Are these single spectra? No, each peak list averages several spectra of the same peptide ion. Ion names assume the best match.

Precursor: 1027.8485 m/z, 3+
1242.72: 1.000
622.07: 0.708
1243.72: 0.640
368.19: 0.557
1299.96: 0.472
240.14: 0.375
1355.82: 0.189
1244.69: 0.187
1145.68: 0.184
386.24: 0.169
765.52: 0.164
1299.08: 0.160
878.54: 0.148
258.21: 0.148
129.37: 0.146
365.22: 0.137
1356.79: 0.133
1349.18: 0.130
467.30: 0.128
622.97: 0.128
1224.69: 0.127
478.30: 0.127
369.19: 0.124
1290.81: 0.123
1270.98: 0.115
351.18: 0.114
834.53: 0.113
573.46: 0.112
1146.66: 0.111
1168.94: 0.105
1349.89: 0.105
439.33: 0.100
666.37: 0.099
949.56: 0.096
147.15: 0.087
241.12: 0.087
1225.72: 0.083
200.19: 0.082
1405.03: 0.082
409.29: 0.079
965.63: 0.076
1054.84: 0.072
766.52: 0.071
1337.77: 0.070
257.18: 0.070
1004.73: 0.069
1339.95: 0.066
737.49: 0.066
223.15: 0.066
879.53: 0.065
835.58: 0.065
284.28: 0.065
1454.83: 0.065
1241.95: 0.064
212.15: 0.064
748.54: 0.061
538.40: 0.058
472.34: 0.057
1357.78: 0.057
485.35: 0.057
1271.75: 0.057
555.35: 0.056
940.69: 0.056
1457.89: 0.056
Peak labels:
147.15  y1
240.14  b2-H2O
258.21  b2
365.22  y3
368.19  b3-H2O
386.24  b3
467.30  b4-H2O
478.30  y4
485.35  b4
573.46  y10²⁺
622.07  y11²⁺
834.53  y7
835.58  y7 13C
940.69  y18²⁺
949.56  y8
1004.73  y20²⁺
1145.68  y10
1146.66  y10 13C
1168.94  y23²⁺
1224.69  y11-H2O
1242.72  y11
1243.72  y11 13C
1270.98  y25²⁺
1299.08  y26²⁺
1337.77  y12-H2O
1349.18  y27²⁺
1355.82  y12
1356.79  y12 13C
Candidates, best first:
1. EQQVGGFTQVGAHGTGATLPPVDEQVISMK 99%
Elemental formula: C133H213N37O45S; Calculated mass: 3080.5237 Da; Order not shown by the fragments: E1-Q2, G6-F7, T8-V10, G11-A12, H13-T18, P21-V22, E24-V26, S28-M29

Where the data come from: The sample originates from Zea mays. For these spectra the fragmentation method was HCD. Expect fragment mass errors of up to 0.5 m/z.